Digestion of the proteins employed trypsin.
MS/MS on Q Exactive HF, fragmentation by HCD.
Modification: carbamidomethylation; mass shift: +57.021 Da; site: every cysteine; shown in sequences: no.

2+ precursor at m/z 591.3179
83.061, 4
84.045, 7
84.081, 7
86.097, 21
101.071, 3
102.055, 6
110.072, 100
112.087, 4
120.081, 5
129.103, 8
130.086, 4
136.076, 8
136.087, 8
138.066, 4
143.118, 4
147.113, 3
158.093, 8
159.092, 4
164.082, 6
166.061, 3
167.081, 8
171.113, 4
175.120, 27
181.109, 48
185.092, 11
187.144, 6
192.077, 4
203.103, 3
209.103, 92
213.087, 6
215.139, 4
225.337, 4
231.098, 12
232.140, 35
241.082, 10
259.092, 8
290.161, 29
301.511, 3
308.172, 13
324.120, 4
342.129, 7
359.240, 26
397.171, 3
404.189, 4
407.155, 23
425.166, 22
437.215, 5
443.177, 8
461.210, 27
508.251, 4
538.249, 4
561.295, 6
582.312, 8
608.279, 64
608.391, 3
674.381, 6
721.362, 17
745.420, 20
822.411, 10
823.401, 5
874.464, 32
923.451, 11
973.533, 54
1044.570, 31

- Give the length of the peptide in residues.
  Residue count: 11.

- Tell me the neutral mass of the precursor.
  A neutral mass of 1180.621 Da follows from (m/z − 1.00728) × 2.

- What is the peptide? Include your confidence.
  #1 HAVEALSDALR [99%]

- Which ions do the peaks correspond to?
  * 175.120 = y1
* 359.240 = y3
* 561.295 = y5
* 674.381 = y6
* 745.420 = y7
* 874.464 = y8
* 973.533 = y9
* 1044.570 = y10
* 209.103 = b2
* 308.172 = b3
* 437.215 = b4
* 508.251 = b5
* 823.401 = b8
* 158.093 = y1-NH3
* 290.161 = b3-H2O
* 181.109 = a2
* 582.312 = parent-H2O 2+
* 143.118 = internal AV-CO
* 171.113 = internal AV
* 84.045 = immonium E-H2O
* 86.097 = immonium L/I
* 102.055 = immonium E
* 110.072 = immonium H
* 112.087 = immonium R-NH3

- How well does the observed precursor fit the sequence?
  The computed m/z is 591.3173; the error is therefore +1.0 ppm.

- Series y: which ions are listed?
  y1, y3, y5, y6, y7, y8, y9 and y10.

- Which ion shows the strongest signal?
  mz=110.072; ion=immonium H; description=the immonium ion of histidine